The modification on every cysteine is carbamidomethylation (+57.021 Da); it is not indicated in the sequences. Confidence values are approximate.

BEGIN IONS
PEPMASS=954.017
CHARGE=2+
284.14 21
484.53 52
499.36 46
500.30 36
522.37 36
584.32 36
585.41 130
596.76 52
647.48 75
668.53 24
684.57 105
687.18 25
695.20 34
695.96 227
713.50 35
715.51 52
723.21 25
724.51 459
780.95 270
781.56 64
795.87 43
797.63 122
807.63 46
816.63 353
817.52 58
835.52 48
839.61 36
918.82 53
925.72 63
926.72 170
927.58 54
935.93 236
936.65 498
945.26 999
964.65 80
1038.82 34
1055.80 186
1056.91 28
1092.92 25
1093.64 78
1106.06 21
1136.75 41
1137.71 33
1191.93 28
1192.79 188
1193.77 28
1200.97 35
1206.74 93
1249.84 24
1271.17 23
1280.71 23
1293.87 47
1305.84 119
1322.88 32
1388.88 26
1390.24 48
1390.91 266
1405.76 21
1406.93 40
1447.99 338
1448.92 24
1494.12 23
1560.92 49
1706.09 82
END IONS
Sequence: QFALGPTHEELVTSIVR(+10.01), very strong, 99%
Mods: a heavy SILAC label on R17 | Formula: C79[13C]6H137N19[15N]4O26 | Calculated mass: 1906.0188 Da | Bond coverage: 12 of 16 | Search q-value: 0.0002 | From protein: Proline--tRNA ligase (proS, A6QGG3) | Protein positions: 103-119 | Protein's organism: Staphylococcus aureus | Precursor neutral mass: 1906.019 Da
Ions assigned: prec-H2O++ at 945.26, y13++ at 724.51, y15++ at 816.63, y13 at 1447.99, y14++ at 780.95, y12 at 1390.91, y12++ at 695.96, y10 at 1192.79, y9 at 1055.80, y8 at 926.72, y5 at 585.41, y7 at 797.63, b12-NH3 at 1305.84, y6 at 684.57, b11-NH3 at 1206.74, b16-NH3 at 1706.09, b9-NH3 at 964.65, b10-NH3 at 1093.64, y11++ at 647.48, y8 iso1 at 927.58, b7 at 715.51, y4 at 484.53, y14 at 1560.92, b8-NH3 at 835.52, y11 at 1293.87, y15-H2O++ at 807.63, b5-H2O at 499.36, b13-NH3 at 1406.93, b12 at 1322.88, y9 iso1 at 1056.91, y10 iso1 at 1193.77, y13 iso1 at 1448.92, b13-H2O at 1405.76

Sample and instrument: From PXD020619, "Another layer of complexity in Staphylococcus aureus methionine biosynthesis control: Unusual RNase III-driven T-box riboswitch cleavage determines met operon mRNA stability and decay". Taxonomy: Staphylococcus aureus subsp. aureus str. Newman. Sample conditions: strain: Newman; material: cells; medium: chemically defined medium without methionine; treatment: methionine addition after methionine deprivation; dose: 10 mM methionine. Protease: trypsin. Fragment m/z values are accurate only to about 0.5.